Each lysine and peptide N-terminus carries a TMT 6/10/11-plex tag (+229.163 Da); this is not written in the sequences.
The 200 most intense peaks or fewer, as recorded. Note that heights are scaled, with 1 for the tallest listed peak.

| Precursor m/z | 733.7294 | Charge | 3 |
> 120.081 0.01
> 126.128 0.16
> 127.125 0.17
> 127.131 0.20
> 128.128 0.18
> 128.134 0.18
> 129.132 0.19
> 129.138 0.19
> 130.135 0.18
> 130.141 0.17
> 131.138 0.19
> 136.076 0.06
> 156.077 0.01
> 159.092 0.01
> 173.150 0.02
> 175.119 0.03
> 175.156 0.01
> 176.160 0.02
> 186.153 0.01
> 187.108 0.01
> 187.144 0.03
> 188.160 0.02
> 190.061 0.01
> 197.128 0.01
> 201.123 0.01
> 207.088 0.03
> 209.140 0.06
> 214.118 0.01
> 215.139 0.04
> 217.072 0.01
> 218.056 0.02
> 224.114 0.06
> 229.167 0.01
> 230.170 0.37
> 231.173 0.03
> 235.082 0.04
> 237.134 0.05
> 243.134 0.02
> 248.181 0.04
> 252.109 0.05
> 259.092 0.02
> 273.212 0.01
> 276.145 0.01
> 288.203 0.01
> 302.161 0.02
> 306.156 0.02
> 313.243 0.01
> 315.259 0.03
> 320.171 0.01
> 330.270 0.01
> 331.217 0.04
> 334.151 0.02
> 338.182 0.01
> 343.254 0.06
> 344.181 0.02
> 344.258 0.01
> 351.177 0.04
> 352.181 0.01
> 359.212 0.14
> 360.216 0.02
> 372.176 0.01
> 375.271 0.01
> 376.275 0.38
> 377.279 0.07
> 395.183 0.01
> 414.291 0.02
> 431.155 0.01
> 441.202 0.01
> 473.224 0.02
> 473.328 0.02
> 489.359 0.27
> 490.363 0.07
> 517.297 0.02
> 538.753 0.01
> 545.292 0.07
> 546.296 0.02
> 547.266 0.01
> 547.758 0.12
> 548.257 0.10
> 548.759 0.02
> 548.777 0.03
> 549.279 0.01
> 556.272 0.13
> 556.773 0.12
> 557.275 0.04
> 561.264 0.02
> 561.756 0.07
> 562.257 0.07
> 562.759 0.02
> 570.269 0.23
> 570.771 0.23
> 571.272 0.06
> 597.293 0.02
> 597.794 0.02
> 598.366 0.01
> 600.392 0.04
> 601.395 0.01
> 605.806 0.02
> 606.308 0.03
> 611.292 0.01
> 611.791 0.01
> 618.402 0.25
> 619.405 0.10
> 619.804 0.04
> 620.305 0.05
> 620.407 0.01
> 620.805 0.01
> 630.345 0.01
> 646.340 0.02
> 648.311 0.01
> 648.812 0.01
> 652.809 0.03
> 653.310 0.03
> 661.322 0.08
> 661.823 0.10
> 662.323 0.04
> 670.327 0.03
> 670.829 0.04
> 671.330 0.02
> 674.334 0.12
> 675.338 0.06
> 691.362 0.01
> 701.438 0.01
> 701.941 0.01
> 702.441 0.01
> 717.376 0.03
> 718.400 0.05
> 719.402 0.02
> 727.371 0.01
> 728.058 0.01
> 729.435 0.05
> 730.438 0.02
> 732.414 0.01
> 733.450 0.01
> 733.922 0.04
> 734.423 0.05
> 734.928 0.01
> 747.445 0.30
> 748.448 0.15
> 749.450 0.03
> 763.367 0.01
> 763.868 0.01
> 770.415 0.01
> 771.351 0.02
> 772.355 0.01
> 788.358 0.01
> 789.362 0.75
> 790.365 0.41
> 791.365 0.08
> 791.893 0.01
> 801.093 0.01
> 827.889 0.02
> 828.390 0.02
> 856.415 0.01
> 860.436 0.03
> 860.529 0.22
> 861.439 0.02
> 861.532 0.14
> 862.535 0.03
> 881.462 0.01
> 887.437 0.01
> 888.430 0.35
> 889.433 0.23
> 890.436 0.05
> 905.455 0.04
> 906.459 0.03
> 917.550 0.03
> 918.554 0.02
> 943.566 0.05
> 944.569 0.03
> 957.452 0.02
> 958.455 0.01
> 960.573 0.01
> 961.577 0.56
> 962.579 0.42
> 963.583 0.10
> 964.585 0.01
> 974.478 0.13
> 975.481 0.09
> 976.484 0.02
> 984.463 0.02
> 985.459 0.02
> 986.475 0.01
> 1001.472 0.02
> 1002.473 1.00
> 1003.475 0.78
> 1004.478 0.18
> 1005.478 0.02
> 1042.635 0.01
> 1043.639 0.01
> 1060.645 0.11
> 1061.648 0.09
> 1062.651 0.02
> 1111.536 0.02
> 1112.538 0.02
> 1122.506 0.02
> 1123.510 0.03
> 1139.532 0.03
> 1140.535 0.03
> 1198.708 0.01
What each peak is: 376.275 y1, 489.359 y2, 618.402 y3, 747.445 y4, 860.529 y5, 961.577 y6, 1060.645 y7, 359.212 b1, 545.292 b2, 674.334 b3, 789.362 b4, 888.430 b5, 1002.473 b6, 1139.532 b7, 570.269 b7++, 619.804 b8++, 670.327 b9++, 600.392 y3-H2O, 729.435 y4-H2O, 943.566 y6-H2O, 1042.635 y7-H2O, 771.351 b4-H2O, 984.463 b6-H2O, 1122.506 b7-NH3, 561.264 b7-H2O++, 561.756 b7-NH3++, 611.292 b8-NH3++, 661.322 b9-H2O++, 331.217 a1, 517.297 a2, 646.340 a3, 860.436 a5, 974.478 a6, 1111.536 a7, 728.058 parent-NH3+++, 187.144 internal TL-CO, 197.128 internal TL-H2O, 201.123 internal VT, 209.140 internal HV-CO, 214.118 internal VN, 215.139 internal TL, 224.114 internal NH-CO, 237.134 internal HV, 243.134 internal LE, 252.109 internal NH, 259.092 internal EE, 320.171 internal HVT-H2O, 338.182 internal HVT, 344.181 internal TLE, 351.177 internal VNH, 372.176 internal LEE, 431.155 internal WED, 473.224 internal TLEE, 159.092 imm. W, 230.170 cleaved tag, 126.128 reporter, 127.125 reporter, 127.131 reporter, 128.128 reporter, 128.134 reporter, 129.132 reporter, 129.138 reporter, 130.135 reporter, 130.141 reporter, 131.138 reporter, 231.173 cleaved tag iso1, 352.181 internal VNH iso1, 360.216 b1 iso1, 377.279 y1 iso1, 490.363 y2 iso1, 546.296 b2 iso1, 562.257 b7-NH3++ iso1, 562.759 b7-NH3++ iso2, 570.771 b7++ iso1, 571.272 b7++ iso2, 601.395 y3-H2O iso1, 611.791 b8-NH3++ iso1, 619.405 y3 iso1, 620.305 b8++ iso1, 620.407 y3 iso2, 620.805 b8++ iso2, 661.823 b9-H2O++ iso1, 662.323 b9-H2O++ iso2, 670.829 b9++ iso1, 671.330 b9++ iso2, 675.338 b3 iso1, 730.438 y4-H2O iso1, 748.448 y4 iso1, 749.450 y4 iso2, 772.355 b4-H2O iso1, 790.365 b4 iso1, 791.365 b4 iso2, 861.439 a5 iso1, 861.532 y5 iso1, 862.535 y5 iso2, 889.433 b5 iso1, 890.436 b5 iso2, 944.569 y6-H2O iso1, 962.579 y6 iso1, 963.583 y6 iso2, 964.585 y6 iso3, 975.481 a6 iso1, 976.484 a6 iso2, 985.459 b6-H2O iso1, 1003.475 b6 iso1, 1004.478 b6 iso2, 1005.478 b6 iso3, 1043.639 y7-H2O iso1, 1061.648 y7 iso1, 1062.651 y7 iso2, 1112.538 a7 iso1, 1123.510 b7-NH3 iso1, 1140.535 b7 iso1
Candidates:
- EWEDVNHVTLEELK [99%]
Share of listed intensity explained: 86%; Bonds covered: 13 of 13; Source protein: Protein peanut (pnut, P40797); Residues: 501-514; Order taken from the database: none

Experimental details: Species of origin: Drosophila melanogaster. The study asks how the skeletal muscle proteome of Drosophila changes with age, as part of work on the ubiquitin-conjugating enzyme UBE2D/eff in proteostasis. Thoraces from young (1-week) and old (8-week) male w1118 flies (5 biological replicates each) were TMT-labelled, pooled and fractionated, so every run holds all samples. The sample: run type: fraction series; strain: w1118; material: thorax (skeletal muscle), male; mixed conditions: age 1 week and 8 weeks; fraction: 6. Enzyme used for proteolysis: trypsin. For these measurements the instrument was Orbitrap Fusion and fragmentation was done by HCD.